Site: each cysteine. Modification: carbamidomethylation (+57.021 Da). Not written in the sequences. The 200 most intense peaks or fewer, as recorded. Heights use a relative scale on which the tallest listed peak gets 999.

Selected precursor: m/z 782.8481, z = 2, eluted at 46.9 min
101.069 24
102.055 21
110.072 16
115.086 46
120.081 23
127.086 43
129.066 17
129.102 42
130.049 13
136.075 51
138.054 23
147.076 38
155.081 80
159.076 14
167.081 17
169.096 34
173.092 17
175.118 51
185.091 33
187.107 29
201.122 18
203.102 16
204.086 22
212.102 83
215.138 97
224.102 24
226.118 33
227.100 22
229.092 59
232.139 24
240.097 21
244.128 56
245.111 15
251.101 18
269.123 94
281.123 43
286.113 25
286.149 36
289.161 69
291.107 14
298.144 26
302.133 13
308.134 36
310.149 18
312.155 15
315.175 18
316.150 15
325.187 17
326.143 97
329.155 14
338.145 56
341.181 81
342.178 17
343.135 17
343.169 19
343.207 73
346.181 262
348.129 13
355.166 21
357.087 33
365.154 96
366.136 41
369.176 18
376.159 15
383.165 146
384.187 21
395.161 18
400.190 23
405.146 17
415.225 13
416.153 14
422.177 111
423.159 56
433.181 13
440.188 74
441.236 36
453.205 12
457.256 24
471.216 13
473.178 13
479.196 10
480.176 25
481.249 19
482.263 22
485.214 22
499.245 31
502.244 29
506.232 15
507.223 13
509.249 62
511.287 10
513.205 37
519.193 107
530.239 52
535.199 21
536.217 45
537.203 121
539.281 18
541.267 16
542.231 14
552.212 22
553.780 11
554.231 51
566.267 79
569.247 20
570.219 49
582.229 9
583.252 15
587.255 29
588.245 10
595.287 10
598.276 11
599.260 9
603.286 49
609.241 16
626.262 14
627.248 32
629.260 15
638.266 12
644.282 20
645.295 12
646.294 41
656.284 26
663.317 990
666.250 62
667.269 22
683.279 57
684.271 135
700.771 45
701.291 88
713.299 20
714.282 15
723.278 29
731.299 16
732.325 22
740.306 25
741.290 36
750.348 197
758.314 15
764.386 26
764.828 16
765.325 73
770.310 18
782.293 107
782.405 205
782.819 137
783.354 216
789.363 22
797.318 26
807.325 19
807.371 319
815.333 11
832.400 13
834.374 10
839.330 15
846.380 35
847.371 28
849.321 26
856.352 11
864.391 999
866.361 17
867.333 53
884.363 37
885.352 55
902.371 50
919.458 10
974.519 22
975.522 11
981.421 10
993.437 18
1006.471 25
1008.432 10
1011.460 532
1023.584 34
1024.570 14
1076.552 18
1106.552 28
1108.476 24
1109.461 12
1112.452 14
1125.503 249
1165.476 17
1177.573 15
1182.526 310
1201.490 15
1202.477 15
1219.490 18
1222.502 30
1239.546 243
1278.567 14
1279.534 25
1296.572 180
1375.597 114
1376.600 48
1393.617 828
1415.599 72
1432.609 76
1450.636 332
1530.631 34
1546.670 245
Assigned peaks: 175.118 y1; 232.139 y2; 289.161 y3; 346.181 y4; 509.249 y5; 566.267 y6; 663.317 y7; 750.348 y8; 807.371 y9; 864.391 y10; 1011.460 y11; 506.232 y11++; 1125.503 y12; 1182.526 y13; 1239.546 y14; 1296.572 y15; 1393.617 y16; 1450.636 y17; 269.123 b4; 326.143 b5; 383.165 b6; 440.188 b7; 554.231 b8; 701.291 b9; 758.314 b10; 815.333 b11; 902.371 b12; 329.155 y4-NH3; 646.294 y7-NH3; 789.363 y9-H2O; 846.380 y10-H2O; 847.371 y10-NH3; 1108.476 y12-NH3; 583.252 y13-NH3++; 1278.567 y15-H2O; 1279.534 y15-NH3; 1375.597 y16-H2O; 308.134 b5-H2O; 365.154 b6-H2O; 422.177 b7-H2O; 536.217 b8-H2O; 537.203 b8-NH3; 684.271 b9-NH3; 740.306 b10-H2O; 741.290 b10-NH3; 884.363 b12-H2O; 885.352 b12-NH3; 981.421 b13-H2O; 1201.490 b15-H2O; 1202.477 b15-NH3; 127.086 int. GP-CO; 155.081 int. GP; 167.081 int. SP-H2O; 185.091 int. SP; 212.102 int. GGP; 229.092 int. GGN; 286.113 int. GGGN; 376.159 int. GGNF; 120.081 F immonium; 136.075 Y immonium; 1376.600 y16-H2O isotope
Candidates, best first: {"GGGPGGGNFGGSPGYGGGR": "99%"}
Elemental formula: C65H93N23O23
Precursor error: +0.1 ppm
Intensity explained: 64%
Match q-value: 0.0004
Measured neutral mass: 1563.682 Da
Order not shown by the fragments: none

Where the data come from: Sampled organism(s): Mus musculus. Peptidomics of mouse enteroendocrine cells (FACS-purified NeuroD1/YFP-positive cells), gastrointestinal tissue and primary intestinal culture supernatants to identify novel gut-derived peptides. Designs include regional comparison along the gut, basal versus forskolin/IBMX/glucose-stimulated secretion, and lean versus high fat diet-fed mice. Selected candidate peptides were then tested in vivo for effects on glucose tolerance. The peptides were measured without protease digestion. The instrument used was Q Exactive.